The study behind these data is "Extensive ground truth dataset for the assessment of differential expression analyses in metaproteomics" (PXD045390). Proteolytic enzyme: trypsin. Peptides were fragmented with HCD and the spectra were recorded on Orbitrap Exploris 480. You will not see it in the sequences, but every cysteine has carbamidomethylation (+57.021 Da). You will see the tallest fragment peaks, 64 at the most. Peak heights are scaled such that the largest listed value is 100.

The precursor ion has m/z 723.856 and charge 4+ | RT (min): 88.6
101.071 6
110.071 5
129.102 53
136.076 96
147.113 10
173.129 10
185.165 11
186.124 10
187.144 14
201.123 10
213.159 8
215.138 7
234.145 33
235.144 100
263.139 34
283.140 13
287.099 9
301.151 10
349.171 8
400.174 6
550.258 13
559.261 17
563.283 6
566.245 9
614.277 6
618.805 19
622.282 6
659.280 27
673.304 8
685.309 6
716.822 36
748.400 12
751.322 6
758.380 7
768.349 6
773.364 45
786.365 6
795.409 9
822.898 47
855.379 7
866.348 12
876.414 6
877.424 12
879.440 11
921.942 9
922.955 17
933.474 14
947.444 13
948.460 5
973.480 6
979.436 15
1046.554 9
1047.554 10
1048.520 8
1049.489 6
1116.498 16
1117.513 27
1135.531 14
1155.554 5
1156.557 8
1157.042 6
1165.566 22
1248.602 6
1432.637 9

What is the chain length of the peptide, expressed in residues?
The peptide is 26 residues long.

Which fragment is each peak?
a2 (235.144); imm Y (136.076); y1-H2O (129.102); y14++ (822.898); y13++ (773.364); y12++ (716.822); b2 (263.139); y2 (234.145); b11-H2O (1117.513); y21++ (1165.566); y16++ (922.955); b11-H2O++ (559.261); y9 (1116.498); y8 (979.436); b11 (1135.531); b9 (947.444); y24+++ (877.424); y7 (866.348); y15++ (879.440); internal IV-CO (185.165); internal SI (201.123); internal GK (186.124); internal DGK (301.151); y1 (147.113); internal SI-CO (173.129); y12 (1432.637); y11++ (673.304); y3 (349.171); internal IV (213.159); y21-H2O++ (1156.557); b12 (1248.602); imm Q (101.071); b8 (876.414); y6 (751.322); y21-NH3++ (1157.042); y5 (622.282); y17++ (973.480); b5 (563.283); imm H (110.071)

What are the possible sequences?
YVDGKPSEATSIVLSTQHLDESWDSK
How sure: 99%
Next best: -

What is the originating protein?
Methionine adenosyltransferase (metK, Q1MMC2, Rhizobium johnstonii), residues 197 to 222 (other genes whose proteins hold it: 5).

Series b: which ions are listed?
b2, b5, b8, b9, b11 and b12.